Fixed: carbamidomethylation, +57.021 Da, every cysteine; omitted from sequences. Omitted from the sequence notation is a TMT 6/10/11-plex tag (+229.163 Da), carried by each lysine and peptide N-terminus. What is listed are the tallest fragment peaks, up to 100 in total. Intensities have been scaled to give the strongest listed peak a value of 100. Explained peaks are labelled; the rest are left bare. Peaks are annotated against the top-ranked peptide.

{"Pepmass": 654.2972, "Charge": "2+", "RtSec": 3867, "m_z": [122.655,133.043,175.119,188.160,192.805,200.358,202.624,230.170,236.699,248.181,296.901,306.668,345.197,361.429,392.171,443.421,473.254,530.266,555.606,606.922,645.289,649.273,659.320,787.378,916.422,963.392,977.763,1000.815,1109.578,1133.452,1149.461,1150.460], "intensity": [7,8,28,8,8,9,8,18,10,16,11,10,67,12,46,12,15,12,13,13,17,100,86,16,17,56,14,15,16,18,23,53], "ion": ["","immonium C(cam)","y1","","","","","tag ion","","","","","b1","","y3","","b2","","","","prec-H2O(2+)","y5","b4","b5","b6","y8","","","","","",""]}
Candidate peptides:
1) DQADQECGR	0.99
Modified residues: only the fixed ones | Chemical formula: C47[13C]4H83N16[15N]O21S | Monoisotopic mass: 1306.5775 Da | Precursor error: +1.8 ppm | Bonds covered: 6 of 8 | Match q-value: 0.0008 | From protein: Envoplakin (EVPL, Q92817) | Location: 1586-1594 | Taxon: Homo sapiens | Precursor neutral mass: 1306.580 Da

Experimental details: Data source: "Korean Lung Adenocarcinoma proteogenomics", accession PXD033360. Taxon: Homo sapiens. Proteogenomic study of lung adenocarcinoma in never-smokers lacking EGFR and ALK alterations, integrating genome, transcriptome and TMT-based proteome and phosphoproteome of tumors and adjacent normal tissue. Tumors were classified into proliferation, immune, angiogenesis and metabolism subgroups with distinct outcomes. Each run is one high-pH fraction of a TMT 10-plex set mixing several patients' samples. Experimental condition: material: lung tissue; clinical group: never-smoker lung adenocarcinoma without EGFR or ALK alteration; extract: tryptic peptides, high-pH reversed-phase fraction, global proteome; fraction: 14. Protease used: trypsin. Fragment spectra were generated by HCD and measured on Q Exactive.